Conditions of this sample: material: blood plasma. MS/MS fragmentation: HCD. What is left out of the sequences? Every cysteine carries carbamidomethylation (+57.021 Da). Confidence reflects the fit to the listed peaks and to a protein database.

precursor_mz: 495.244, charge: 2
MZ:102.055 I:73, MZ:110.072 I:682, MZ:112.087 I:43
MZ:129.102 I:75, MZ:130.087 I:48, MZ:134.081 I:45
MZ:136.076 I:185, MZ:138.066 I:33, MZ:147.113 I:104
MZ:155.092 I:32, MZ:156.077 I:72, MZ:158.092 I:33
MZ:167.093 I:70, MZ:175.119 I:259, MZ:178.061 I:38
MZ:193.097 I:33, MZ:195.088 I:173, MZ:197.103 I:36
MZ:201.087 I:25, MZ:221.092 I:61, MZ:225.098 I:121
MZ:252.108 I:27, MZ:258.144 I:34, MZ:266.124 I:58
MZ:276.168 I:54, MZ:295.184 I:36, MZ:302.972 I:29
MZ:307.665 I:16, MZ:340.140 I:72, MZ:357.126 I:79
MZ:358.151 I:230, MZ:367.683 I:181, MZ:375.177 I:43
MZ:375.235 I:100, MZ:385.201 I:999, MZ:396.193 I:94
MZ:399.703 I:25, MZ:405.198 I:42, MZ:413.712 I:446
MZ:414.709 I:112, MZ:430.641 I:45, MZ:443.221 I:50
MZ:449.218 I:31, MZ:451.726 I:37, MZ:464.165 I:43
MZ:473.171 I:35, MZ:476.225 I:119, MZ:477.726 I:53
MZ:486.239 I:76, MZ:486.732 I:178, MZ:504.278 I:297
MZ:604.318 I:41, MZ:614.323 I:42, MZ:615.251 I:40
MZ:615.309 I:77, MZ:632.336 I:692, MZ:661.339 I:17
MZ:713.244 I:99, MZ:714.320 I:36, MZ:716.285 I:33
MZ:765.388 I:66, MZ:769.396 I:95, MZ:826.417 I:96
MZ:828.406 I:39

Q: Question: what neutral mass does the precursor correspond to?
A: A neutral mass of 988.473 Da follows from (m/z − 1.00728) × 2.

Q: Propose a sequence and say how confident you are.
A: YGHQEVTR (99%)

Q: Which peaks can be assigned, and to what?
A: 385.201 (y6++); 632.336 (y5+); 110.072 (immonium H); 413.712 (y7++); 504.278 (y4+); 175.119 (y1+); 358.151 (b3+); 136.076 (immonium Y); 486.732 (precursor-NH3++); 195.088 (internal GH); 375.235 (y3+); 826.417 (y7+); 769.396 (y6+); 615.309 (y5-NH3+); 486.239 (precursor-H2O++); 102.055 (immonium E); 340.140 (b3-H2O+); 167.093 (internal GH-CO); 221.092 (b2+); 266.124 (internal HQ); 276.168 (y2+); 112.087 (immonium R-NH3); 614.323 (y5-H2O+); 405.198 (y7-NH3++); 615.251 (b5+); 714.320 (b6+); 158.092 (y1-NH3+); 193.097 (a2+); 307.665 (y5-H2O++)

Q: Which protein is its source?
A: Fibronectin (FN1, P02751), residues 687 to 694.

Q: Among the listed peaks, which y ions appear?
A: y1, y2, y3, y4, y5, y6 and y7.

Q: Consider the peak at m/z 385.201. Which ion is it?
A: The ion y6++ accounts for m/z 385.201: the last 6 residues (HQEVTR), charge 2+.